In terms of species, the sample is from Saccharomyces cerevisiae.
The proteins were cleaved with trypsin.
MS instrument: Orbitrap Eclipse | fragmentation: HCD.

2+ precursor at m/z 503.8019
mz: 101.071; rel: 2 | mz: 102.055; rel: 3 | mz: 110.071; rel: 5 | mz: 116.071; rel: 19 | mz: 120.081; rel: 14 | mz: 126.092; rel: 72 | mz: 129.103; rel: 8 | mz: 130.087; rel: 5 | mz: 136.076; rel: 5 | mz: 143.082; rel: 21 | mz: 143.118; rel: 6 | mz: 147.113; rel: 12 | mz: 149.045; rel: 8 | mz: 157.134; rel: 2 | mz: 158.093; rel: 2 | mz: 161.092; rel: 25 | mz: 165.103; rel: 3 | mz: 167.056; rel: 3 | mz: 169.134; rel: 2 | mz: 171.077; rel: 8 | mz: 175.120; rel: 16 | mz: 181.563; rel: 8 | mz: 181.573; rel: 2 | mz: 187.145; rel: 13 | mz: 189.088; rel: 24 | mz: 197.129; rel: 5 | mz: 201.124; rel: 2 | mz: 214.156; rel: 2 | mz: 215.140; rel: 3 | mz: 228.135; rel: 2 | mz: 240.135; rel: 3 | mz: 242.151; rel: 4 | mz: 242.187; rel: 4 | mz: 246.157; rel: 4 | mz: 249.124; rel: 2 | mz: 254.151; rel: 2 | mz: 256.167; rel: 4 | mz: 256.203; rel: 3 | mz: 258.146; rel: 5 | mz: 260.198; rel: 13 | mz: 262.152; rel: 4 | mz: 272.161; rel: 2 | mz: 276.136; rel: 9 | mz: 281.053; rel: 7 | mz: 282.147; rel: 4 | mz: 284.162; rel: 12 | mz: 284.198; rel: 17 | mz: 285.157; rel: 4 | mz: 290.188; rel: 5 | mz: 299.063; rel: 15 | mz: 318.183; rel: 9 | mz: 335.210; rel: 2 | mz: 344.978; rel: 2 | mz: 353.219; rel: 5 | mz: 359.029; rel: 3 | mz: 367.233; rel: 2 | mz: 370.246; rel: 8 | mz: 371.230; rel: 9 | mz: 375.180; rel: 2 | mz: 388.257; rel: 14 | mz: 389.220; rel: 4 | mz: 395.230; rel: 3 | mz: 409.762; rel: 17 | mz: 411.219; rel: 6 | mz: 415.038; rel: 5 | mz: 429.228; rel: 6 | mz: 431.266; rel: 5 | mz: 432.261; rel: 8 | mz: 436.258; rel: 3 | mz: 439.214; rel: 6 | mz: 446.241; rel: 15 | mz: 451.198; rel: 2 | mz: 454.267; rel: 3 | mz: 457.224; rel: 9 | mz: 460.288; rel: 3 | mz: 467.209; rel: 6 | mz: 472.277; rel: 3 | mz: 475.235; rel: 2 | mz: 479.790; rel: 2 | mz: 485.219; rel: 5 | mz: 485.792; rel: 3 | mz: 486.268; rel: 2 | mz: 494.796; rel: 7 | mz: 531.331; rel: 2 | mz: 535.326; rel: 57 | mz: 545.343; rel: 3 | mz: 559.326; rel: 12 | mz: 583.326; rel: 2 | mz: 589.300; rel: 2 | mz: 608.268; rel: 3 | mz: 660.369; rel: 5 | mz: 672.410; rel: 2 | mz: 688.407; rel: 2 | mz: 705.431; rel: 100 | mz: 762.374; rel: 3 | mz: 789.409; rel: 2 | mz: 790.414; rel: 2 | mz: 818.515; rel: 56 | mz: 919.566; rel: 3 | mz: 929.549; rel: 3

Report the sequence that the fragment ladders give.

The precursor ion (m/z 503.8019, charge 2+) has a neutral mass of 1005.589 Da.

The y series is read from the C-terminus and starts from water plus a proton (19.018):
y1 147.113: +128.095 = K
y2 260.198: +113.085 = L/I
y3 388.257: +128.059 = Q
y4 535.326: +147.069 = F
y? 705.431: +170.105 = perhaps A + V, or G + L/I (order unknown)
y? 818.515: +113.084 = L/I
y? 919.566: +101.051 = T
What remains between the final y ion and the whole peptide (MH+)? 87.03 = S

b ions, from the N-terminus, starting at a proton (1.007):
b2 189.088: +188.081 = perhaps G + M, or S + T (order unknown)
b? 472.277: +283.189 = a stretch that the mass alone does not identify

Result: STL(170.105 Da)FQLK, incomplete where a mass is shown. Leu and Ile weigh the same, so both are written L.

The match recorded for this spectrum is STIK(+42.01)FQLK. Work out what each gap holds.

The gap of 170.105 is K(+42.01), calculated 170.106.
Total: 1005.586 Da calculated, 1005.589 Da from the precursor.

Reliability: very strong
Ions assigned: 705.431: y5 | 126.092: immonium K(ac)-NH3 | 535.326: y4 | 818.515: y6 | 161.092: a2 | 189.088: b2 | 284.198: IK(+42.01) internal | 409.762: y6^2 | 446.241: K(+42.01)FQ internal | 120.081: immonium F | 388.257: y3 | 187.145: TI-CO internal | 260.198: y2 | 284.162: b3-H2O | 147.113: y1 | 559.326: IK(+42.01)FQ internal | 318.183: K(+42.01)F internal | 371.230: y3-NH3 | 276.136: FQ internal | 129.103: y1-H2O | 171.077: b2-H2O | 370.246: y3-H2O | 494.796: precursor-H2O^2 | 143.118: immonium K(ac) | 130.087: y1-NH3 | 353.219: y5^2 | 290.188: K(+42.01)F-CO internal | 431.266: IK(+42.01)F internal | 197.129: TI-H2O internal | 389.220: FQL internal | 242.187: y2-H2O | 242.151: QL internal | 472.277: b4 | 460.288: y7^2 | 215.140: TI internal | 256.203: IK(+42.01)-CO internal | 919.566: y7 | 454.267: b4-H2O | 101.071: immonium Q | 214.156: QL-CO internal | 688.407: y5-NH3